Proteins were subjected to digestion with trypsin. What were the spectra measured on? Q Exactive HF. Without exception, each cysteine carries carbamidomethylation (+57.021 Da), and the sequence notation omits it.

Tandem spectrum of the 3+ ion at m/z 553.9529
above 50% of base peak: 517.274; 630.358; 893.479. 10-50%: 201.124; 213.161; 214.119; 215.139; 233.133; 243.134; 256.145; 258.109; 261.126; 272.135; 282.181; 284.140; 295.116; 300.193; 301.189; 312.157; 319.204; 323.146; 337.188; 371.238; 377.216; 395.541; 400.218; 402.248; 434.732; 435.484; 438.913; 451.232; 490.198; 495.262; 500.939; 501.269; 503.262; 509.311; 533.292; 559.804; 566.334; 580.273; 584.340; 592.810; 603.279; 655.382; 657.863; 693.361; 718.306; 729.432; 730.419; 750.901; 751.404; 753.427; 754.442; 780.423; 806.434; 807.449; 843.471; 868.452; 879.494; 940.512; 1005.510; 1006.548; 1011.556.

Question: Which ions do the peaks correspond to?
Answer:
402.248,y(3)+ +INR
517.274,y(4)+ +D
630.358,y(5)+ +L
729.432,y(6)+ +V
843.471,y(7)+ +N
261.126,b(2)+ +M[Oxidation]I
490.198,b(4)+ +DN
603.279,b(5)+ +I
718.306,b(6)+ +D
272.135,y(2)-NH3+
312.157,b(3)-CH4SO+
233.133,a(2)+

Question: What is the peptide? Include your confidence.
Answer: M[Oxidation]IDNIDVNVLDINR (0.99)

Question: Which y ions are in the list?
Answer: y3, y4, y5, y6 and y7.

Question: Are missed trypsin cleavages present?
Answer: None.